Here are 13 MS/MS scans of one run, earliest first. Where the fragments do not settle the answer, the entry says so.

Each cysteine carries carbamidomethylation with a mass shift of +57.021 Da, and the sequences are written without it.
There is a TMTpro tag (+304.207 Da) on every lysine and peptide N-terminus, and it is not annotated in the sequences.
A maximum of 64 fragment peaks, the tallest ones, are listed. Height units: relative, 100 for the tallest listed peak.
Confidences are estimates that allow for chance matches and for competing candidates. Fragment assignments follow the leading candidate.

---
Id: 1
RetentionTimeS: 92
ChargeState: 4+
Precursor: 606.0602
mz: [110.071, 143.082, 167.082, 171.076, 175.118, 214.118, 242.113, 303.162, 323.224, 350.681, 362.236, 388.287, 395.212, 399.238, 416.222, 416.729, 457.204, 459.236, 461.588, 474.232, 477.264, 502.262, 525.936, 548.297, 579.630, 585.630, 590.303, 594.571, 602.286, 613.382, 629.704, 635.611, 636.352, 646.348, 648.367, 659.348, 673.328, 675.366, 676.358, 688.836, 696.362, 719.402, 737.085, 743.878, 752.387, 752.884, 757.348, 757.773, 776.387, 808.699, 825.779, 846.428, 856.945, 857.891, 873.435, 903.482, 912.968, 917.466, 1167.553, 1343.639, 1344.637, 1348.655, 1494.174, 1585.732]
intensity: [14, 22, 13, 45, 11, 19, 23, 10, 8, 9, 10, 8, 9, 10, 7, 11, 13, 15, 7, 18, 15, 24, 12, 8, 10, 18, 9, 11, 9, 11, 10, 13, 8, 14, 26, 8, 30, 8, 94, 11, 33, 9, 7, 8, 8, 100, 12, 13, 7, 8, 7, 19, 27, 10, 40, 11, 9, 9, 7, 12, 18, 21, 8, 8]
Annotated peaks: 175.118 = y1; 474.232 = y4; 602.286 = y6; 673.328 = y7; 696.362 = y12^2; 752.884 = y13^2; 502.262 = y13^3; 525.936 = y14^3; 873.435 = y16^2; 362.236 = b1; 477.264 = b2; 548.297 = b3; 676.358 = b5; 846.428 = b7; 917.466 = b8; 457.204 = y4-NH3; 659.348 = y11-NH3^2; 743.878 = y13-H2O^2; 648.367 = a5; 143.082 = internal-P(+15.99)G-CO; 171.076 = internal-P(+15.99)G; 242.113 = internal-GAP(+15.99)
Suggested sequence: GDAGAP(+15.99)GAP(+15.99)GGKGDAGAP(+15.99)GER
Confidence: moderate, 75%
Next best: nothing close

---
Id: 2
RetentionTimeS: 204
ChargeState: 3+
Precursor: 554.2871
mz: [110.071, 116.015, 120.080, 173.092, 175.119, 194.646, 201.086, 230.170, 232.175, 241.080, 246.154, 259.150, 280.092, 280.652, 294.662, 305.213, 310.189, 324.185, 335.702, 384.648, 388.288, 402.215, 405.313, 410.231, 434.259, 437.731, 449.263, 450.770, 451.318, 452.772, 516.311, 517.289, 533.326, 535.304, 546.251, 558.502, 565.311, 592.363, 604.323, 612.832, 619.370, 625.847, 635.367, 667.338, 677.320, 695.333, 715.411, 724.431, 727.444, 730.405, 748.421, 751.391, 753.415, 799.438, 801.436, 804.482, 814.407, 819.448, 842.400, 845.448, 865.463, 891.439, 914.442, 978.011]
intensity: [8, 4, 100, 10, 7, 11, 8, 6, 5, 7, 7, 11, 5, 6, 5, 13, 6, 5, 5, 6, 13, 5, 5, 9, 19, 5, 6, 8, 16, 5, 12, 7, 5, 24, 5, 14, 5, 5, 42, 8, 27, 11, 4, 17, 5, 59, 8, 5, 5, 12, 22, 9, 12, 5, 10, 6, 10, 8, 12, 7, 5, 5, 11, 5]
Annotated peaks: 451.318 = y1; 619.370 = y3; 310.189 = y3^2; 748.421 = y4; 819.448 = y5; 410.231 = y5^2; 434.259 = b1; 535.304 = b2; 695.333 = b3; 842.400 = b4; 730.405 = y4-H2O; 801.436 = y5-H2O; 517.289 = b2-H2O; 677.320 = b3-H2O; 667.338 = a3; 814.407 = a4; 173.092 = internal-AE-CO; 201.086 = internal-AE; 241.080 = internal-EE(-18.01); 120.080 = immonium F; 305.213 = cleaved tag
Suggested sequence: ETCFAEE(-18.01)GK
Confidence: moderate, 75%
Next best: ETCFAE(-18.01)EGK - very low, 10%

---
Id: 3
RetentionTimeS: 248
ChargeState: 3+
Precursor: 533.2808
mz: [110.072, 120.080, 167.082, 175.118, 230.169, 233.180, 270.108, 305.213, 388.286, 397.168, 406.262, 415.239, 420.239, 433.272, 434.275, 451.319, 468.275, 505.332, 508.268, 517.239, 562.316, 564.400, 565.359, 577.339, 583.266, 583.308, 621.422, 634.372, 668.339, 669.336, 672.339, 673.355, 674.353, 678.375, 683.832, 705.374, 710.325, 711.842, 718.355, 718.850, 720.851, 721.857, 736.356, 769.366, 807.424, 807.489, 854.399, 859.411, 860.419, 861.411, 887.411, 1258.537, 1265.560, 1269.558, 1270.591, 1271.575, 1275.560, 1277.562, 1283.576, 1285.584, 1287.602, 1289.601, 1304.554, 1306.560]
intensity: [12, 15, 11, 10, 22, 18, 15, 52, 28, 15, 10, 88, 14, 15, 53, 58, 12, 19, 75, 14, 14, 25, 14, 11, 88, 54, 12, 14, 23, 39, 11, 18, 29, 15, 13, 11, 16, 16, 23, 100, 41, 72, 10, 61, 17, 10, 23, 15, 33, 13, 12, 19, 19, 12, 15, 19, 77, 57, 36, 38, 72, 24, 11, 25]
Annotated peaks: 451.319 = y1; 565.359 = y2; 415.239 = y4^2; 508.268 = y6^2; 468.275 = b1; 583.308 = b2; 769.366 = b4; 305.213 = cleaved tag
Suggested sequence: YDADLENK plus a sodium ion in place of a proton (+21.982 Da), site not determined
Confidence: high, 90%
Next best: nothing close

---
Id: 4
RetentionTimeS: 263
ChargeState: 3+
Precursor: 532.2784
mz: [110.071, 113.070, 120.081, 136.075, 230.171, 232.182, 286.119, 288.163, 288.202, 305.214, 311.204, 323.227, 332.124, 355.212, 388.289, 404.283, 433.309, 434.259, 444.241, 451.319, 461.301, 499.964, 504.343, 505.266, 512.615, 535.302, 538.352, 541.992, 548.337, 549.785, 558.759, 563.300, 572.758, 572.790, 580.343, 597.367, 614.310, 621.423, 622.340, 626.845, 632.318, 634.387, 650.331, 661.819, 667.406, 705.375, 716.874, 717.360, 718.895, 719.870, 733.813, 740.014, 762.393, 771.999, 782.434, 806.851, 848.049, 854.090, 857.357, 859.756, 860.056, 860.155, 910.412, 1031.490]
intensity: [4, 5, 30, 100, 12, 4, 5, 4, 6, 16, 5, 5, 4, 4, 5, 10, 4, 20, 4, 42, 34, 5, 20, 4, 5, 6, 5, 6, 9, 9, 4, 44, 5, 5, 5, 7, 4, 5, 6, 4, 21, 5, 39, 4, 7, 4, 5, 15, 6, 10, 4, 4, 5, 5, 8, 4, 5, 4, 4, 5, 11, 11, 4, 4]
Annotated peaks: 451.319 = y1; 538.352 = y2; 782.434 = y4; 434.259 = b1; 563.300 = b2; 650.331 = b3; 910.412 = b5; 433.309 = y1-H2O; 667.406 = y3-H2O; 632.318 = b3-H2O; 535.302 = a2; 622.340 = a3; 332.124 = internal-D(-18.01)FS; 120.081 = immonium F; 136.075 = immonium Y; 305.214 = cleaved tag
Suggested sequence: EESYD(-18.01)FSK
Confidence: moderate, 70%
Next best: EES(-18.01)YDFSK - very low, 15%

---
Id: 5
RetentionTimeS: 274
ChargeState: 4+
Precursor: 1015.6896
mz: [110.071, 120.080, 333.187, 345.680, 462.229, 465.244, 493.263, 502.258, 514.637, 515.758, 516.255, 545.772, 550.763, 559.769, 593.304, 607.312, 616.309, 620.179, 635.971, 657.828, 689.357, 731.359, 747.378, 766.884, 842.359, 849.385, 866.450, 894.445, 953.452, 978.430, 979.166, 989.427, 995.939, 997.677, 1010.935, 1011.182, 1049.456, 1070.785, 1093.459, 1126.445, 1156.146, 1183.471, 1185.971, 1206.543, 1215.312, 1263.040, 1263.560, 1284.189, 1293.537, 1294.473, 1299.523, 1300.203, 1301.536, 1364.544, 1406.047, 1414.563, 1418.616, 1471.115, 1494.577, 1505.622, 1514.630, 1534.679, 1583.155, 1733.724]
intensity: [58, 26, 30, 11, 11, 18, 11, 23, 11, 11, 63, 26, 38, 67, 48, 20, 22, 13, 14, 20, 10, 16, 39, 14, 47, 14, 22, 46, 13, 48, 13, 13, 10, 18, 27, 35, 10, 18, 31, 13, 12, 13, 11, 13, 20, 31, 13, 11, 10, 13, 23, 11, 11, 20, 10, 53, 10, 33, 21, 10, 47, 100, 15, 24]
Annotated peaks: 333.187 = y3; 462.229 = y4; 689.357 = y6; 849.385 = y7; 978.430 = y8; 1093.459 = y9; 1206.543 = y10; 1534.679 = y14; 1299.523 = y23^2; 1414.563 = y25^2; 1471.115 = y26^2; 1514.630 = y27^2; 1583.155 = y28^2; 1733.724 = y31^2; 1156.146 = y31^3; 465.244 = b1; 593.304 = b2; 747.378 = b4; 894.445 = b5; 516.255 = b6^2; 559.769 = b7^2; 616.309 = b8^2; 731.359 = b10^2; 766.884 = b11^2; 953.452 = b14^2; 635.971 = b14^3; 1263.040 = b19^2; 842.359 = b19^3; 989.427 = b24^3; 1070.785 = b26^3; 1406.047 = y25-NH3^2; 1505.622 = y27-H2O^2; 550.763 = b7-H2O^2; 607.312 = b8-H2O^2; 657.828 = b9-H2O^2; 866.450 = a5; 1010.935 = precursor-H2O^4; 1011.182 = precursor-NH3^4; 620.179 = internal-PCSCD; 110.071 = immonium H; 120.080 = immonium F
Suggested sequence: CQPGFHSLTEAGCRPCSCDPSGSIDECNIETGR picked at isotope +1
Confidence: very high, 99%
Next best: nothing close
Mods: only the fixed ones
Formula: C156[13C]7H257N49[15N]2O60S5
Monoisotopic mass: 4057.7406 Da

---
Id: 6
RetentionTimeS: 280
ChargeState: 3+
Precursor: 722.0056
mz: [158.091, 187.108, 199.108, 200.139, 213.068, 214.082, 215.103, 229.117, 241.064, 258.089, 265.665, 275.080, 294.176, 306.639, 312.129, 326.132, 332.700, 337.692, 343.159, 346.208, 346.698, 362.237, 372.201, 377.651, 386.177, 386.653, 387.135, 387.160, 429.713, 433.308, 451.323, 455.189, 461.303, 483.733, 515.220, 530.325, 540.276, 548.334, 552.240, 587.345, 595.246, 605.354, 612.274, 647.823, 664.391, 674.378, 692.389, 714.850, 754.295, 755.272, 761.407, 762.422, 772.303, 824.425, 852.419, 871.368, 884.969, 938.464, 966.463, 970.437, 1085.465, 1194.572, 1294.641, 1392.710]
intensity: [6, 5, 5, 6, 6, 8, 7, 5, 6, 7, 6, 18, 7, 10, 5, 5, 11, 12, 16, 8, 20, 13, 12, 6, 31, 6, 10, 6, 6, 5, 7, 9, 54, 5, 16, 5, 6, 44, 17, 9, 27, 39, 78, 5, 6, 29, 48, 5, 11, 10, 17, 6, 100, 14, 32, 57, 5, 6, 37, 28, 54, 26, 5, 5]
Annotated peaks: 386.177 = y4; 515.220 = y5; 612.274 = y6; 306.639 = y6^2; 772.303 = y7; 386.653 = y7^2; 871.368 = y8; 970.437 = y9; 1085.465 = y10; 362.237 = b1; 461.303 = b2; 548.334 = b3; 605.354 = b4; 692.389 = b5; 852.419 = b6; 966.463 = b7; 1194.572 = b9; 1392.710 = b11; 158.091 = y1-NH3; 312.129 = y3-NH3; 595.246 = y6-NH3; 754.295 = y7-H2O; 755.272 = y7-NH3; 377.651 = y7-H2O^2; 530.325 = b3-H2O; 587.345 = b4-H2O; 674.378 = b5-H2O; 433.308 = a2; 664.391 = a5; 824.425 = a6; 938.464 = a7; 187.108 = internal-VS; 215.103 = internal-DV; 229.117 = internal-ID; 258.089 = internal-CP; 275.080 = internal-CN; 343.159 = internal-NID; 387.135 = internal-CPE
Suggested sequence: GVSGSCNIDVVCPEGD(-18.01)GR
Confidence: high, 85%
Next best: nothing close
Mods: dehydration on D16
Formula: C81[13C]7H143N25[15N]2O32S2
Monoisotopic mass: 2163.0009 Da
Mass error: -2.8 ppm

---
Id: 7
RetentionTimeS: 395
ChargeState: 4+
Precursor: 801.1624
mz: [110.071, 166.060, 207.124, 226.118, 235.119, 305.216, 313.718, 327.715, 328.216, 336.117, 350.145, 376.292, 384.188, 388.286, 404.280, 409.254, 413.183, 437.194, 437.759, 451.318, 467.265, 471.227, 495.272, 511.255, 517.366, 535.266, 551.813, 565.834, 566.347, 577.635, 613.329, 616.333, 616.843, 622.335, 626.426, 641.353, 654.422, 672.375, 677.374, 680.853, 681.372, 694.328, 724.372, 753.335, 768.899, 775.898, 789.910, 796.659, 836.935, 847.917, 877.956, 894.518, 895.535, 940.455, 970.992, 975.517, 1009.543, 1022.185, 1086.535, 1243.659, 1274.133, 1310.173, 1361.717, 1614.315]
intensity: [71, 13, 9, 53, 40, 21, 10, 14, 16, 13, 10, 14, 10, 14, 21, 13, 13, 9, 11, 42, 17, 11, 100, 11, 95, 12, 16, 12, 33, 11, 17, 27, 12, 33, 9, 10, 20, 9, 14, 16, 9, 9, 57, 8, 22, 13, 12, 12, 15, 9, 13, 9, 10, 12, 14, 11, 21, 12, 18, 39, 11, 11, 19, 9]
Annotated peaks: 451.318 = y1; 566.347 = y2; 894.518 = y5; 1009.543 = y6; 1243.659 = y8; 622.335 = y8^2; 1274.133 = y20^2; 404.280 = b1; 517.366 = b2; 654.422 = b3; 327.715 = b3^2; 409.254 = b4^2; 437.759 = b5^2; 495.272 = b6^2; 551.813 = b7^2; 616.333 = b8^2; 680.853 = b9^2; 724.372 = b10^2; 836.935 = b12^2; 677.374 = y3-NH3; 613.329 = y8-H2O^2; 970.992 = b15-NH3^2; 376.292 = a1; 626.426 = a3; 796.659 = precursor-NH3^4; 207.124 = internal-PH-CO; 226.118 = internal-PQ; 235.119 = internal-PH; 336.117 = internal-YGD; 350.145 = internal-PHD; 110.071 = immonium H; 305.216 = cleaved tag; 328.216 = b3^2+i
Suggested sequence: VLHYGDLEESPQGEVPHDSLQDK picked at isotope +1
Confidence: very high, 99%
Next best: nothing close
Mods: only the fixed ones
Formula: C128[13C]14H220N32[15N]4O47
Monoisotopic mass: 3199.6283 Da

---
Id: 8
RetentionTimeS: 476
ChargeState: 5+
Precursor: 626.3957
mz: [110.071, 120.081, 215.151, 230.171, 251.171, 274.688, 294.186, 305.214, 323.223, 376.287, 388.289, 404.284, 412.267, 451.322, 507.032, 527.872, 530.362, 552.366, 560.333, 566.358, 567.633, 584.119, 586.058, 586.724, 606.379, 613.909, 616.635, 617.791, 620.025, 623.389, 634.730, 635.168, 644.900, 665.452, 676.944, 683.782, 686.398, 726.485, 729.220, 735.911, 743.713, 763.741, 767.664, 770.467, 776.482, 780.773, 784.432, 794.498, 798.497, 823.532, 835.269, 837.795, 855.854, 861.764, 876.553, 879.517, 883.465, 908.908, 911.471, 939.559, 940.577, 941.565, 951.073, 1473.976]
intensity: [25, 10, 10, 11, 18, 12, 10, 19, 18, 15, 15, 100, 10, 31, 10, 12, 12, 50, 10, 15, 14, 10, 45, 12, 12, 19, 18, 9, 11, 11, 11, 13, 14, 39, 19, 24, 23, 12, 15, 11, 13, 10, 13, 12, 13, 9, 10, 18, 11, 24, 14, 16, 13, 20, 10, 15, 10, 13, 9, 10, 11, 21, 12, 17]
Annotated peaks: 451.322 = y1; 552.366 = y2; 665.452 = y3; 941.565 = y5; 686.398 = y9^2; 951.073 = y11^2; 404.284 = b1; 794.498 = b5; 613.909 = b6^2; 586.058 = b8^3; 683.782 = b11^3; 776.482 = y4-H2O; 376.287 = a1; 530.362 = internal-KP; 726.485 = internal-PPVK; 823.532 = internal-PPPVK; 110.071 = immonium H; 120.081 = immonium F; 305.214 = cleaved tag
Suggested sequence: VPPPVKPKPPVHFEITK picked at isotope +1
Confidence: very high, 99%
Next best: nothing close
Mods: only the fixed ones
Formula: C125[13C]28H248N26[15N]8O33
Monoisotopic mass: 3125.9475 Da

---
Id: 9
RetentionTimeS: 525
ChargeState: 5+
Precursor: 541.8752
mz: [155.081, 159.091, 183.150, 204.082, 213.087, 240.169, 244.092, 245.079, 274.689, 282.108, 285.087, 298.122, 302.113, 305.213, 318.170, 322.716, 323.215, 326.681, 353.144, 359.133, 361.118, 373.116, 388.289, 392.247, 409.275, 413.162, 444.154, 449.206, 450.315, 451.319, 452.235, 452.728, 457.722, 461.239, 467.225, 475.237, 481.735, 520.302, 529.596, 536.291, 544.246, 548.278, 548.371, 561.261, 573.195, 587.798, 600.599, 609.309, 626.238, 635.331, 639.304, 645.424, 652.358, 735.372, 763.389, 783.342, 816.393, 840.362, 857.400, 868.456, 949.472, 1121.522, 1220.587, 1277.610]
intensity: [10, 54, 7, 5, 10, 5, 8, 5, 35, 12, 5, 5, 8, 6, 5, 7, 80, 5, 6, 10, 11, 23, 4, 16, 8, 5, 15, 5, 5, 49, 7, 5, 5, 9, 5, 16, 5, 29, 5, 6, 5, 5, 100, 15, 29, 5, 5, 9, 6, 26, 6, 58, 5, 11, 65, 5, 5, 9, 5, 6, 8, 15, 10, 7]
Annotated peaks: 451.319 = y1; 548.371 = y2; 274.689 = y2^2; 645.424 = y3; 323.215 = y3^2; 609.309 = y8^2; 392.247 = b1; 520.302 = b2; 635.331 = b3; 763.389 = b4; 949.472 = b5; 1121.522 = b7; 1220.587 = b8; 1277.610 = b9; 155.081 = internal-GP; 213.087 = internal-PD; 244.092 = internal-QD; 302.113 = internal-WD; 359.133 = internal-WDG; 361.118 = internal-CAE; 373.116 = internal-PDC; 444.154 = internal-PDCA; 573.195 = internal-PDCAE; 159.091 = immonium W; 305.213 = cleaved tag
Suggested sequence: SQDQWDGVGPLPDCAEPPK picked at isotope +1
Confidence: very high, 99%
Next best: nothing close
Mods: only the fixed ones
Formula: C106[13C]14H184N26[15N]4O38S
Monoisotopic mass: 2703.3460 Da

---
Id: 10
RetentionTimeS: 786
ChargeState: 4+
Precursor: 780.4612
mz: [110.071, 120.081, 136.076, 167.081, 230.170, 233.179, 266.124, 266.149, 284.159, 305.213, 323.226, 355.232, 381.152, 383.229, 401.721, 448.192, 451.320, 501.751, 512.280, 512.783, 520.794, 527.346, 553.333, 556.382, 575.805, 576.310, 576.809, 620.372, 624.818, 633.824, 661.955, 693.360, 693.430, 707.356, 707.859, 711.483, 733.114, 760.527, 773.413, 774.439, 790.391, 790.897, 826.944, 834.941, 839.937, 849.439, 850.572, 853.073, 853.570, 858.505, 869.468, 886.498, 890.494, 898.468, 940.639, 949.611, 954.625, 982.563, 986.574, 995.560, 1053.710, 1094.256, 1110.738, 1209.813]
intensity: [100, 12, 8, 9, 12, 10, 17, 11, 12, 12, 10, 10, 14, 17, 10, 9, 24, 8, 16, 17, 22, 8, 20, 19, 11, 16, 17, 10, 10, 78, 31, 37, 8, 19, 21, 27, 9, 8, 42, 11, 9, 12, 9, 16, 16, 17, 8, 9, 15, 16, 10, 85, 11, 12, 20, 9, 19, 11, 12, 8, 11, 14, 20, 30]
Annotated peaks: 451.320 = y1; 940.639 = y3; 1053.710 = y4; 1110.738 = y5; 1209.813 = y6; 661.955 = y7^2; 711.483 = y8^2; 853.073 = y11^2; 553.333 = b2; 773.413 = b4; 886.498 = b5; 512.280 = b6^2; 576.310 = b7^2; 633.824 = b8^2; 707.356 = b9^2; 898.468 = b13^2; 624.818 = b8-H2O^2; 790.391 = b11-H2O^2; 790.897 = b11-NH3^2; 839.937 = b12-H2O^2; 858.505 = a5; 266.124 = internal-HQ; 266.149 = internal-PSV-H2O; 284.159 = internal-PSV; 381.152 = internal-HQD; 383.229 = internal-PSVV; 110.071 = immonium H; 120.081 = immonium F; 136.076 = immonium Y; 305.213 = cleaved tag; 512.783 = b6^2+i; 576.809 = b7^2+i; 707.859 = b9^2+i; 853.570 = y11^2+i
Suggested sequence: TFYGLHQDFPSVVLVGLGKK picked at isotope +1
Confidence: very high, 99%
Next best: nothing close
Mods: only the fixed ones
Formula: C129[13C]21H236N28[15N]6O36
Monoisotopic mass: 3116.8208 Da

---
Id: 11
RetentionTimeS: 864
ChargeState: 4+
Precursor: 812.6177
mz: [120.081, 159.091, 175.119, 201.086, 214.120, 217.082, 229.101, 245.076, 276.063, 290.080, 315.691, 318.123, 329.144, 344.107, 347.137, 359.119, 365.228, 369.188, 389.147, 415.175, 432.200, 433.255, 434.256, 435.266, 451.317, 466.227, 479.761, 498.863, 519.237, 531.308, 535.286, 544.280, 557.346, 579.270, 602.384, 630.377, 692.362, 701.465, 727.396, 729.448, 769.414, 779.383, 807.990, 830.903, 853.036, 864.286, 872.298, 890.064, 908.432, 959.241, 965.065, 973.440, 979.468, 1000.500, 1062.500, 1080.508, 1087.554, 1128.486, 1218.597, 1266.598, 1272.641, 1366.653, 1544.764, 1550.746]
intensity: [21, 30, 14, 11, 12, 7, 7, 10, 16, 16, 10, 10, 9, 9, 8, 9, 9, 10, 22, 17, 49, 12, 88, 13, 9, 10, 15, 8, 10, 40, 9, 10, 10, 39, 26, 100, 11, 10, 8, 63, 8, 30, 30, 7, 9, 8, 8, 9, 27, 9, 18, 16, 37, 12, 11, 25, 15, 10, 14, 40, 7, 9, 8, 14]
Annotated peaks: 175.119 = y1; 432.200 = y3; 579.270 = y4; 692.362 = y5; 779.383 = y6; 908.432 = y7; 979.468 = y8; 1080.508 = y9; 1266.598 = y10; 434.256 = b1; 531.308 = b2; 630.377 = b3; 729.448 = b4; 1087.554 = b7; 1218.597 = b8; 318.123 = y2-NH3; 415.175 = y3-NH3; 1062.500 = y9-H2O; 602.384 = a3; 201.086 = internal-AE; 214.120 = internal-VN; 217.082 = internal-ES; 245.076 = internal-DE; 276.063 = internal-CD; 290.080 = internal-CE; 329.144 = internal-VND; 359.119 = internal-NDE; 389.147 = internal-VCE; 120.081 = immonium F; 159.091 = immonium W
Suggested sequence: EPVVNDEMCDVCEVWTAESLFPCR picked at isotope +1
Confidence: very high, 99%
Next best: nothing close
Mods: only the fixed ones
Formula: C132[13C]7H213N33[15N]2O46S4
Monoisotopic mass: 3245.4462 Da

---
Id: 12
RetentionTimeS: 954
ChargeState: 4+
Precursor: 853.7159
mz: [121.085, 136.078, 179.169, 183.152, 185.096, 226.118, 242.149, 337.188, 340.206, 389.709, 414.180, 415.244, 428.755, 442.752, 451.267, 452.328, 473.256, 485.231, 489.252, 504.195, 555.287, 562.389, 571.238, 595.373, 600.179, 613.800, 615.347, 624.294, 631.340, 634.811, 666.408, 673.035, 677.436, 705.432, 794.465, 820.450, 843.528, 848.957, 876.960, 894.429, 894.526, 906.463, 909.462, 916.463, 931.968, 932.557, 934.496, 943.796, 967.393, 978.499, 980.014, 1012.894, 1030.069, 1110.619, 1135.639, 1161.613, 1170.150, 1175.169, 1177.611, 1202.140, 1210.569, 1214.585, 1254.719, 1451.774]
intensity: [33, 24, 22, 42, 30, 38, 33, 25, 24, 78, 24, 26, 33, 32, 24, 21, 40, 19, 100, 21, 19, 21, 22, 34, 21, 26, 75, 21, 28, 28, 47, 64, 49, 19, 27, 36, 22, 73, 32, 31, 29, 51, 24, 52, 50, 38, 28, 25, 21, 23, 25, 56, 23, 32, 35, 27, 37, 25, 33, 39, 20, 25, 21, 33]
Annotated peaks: 595.373 = y3; 666.408 = y4; 615.347 = b2; 906.463 = b4; 1177.611 = b7; 848.957 = precursor-NH3^4; 136.078 = immonium Y
Suggested sequence: FYYQALSVAPQIGMPFNQLGTLAGSK picked at isotope +2
Confidence: low, 60%
Next best: nothing close

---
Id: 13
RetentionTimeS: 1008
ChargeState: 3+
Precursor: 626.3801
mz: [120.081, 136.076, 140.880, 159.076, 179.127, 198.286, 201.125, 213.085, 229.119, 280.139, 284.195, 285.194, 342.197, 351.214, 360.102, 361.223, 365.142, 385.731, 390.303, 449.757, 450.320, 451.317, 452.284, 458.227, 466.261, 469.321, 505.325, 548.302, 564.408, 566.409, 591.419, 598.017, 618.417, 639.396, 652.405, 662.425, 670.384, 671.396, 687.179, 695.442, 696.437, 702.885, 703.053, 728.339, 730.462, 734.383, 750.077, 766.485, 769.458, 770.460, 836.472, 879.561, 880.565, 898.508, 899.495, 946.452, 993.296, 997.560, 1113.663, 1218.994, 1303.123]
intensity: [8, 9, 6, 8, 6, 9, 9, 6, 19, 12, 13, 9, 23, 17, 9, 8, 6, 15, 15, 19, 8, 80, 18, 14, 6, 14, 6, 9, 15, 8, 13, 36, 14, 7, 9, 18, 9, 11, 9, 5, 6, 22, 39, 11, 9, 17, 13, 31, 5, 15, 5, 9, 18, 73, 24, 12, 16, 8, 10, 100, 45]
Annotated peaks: 451.317 = y1; 564.408 = y2; 695.442 = y3; 766.485 = y4; 879.561 = y5; 452.284 = b1; 670.384 = b3; 769.458 = b4; 898.508 = b5; 997.560 = b6; 284.195 = internal-VIA; 120.081 = immonium F; 770.460 = b4+i; 880.565 = y5+i
Suggested sequence: FAFVEVIAMIK picked at isotope +1
Confidence: very high, 99%
Next best: nothing close
Mods: only the fixed ones
Formula: C78[13C]14H148N14[15N]4O20S
Monoisotopic mass: 1875.1189 Da

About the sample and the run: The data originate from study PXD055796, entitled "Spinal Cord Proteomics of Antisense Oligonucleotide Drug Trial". Organism of origin: Homo sapiens. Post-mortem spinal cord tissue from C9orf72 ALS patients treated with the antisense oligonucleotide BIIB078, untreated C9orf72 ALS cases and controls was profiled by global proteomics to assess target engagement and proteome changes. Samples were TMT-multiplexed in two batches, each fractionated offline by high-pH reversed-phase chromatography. Experimental condition: run type: fraction series; material: spinal cord tissue; extract: high-pH reversed-phase peptide fraction; fraction: 54. Digestion enzyme: trypsin. The measurements used Orbitrap Astral as the mass spectrometer and HCD for fragmentation.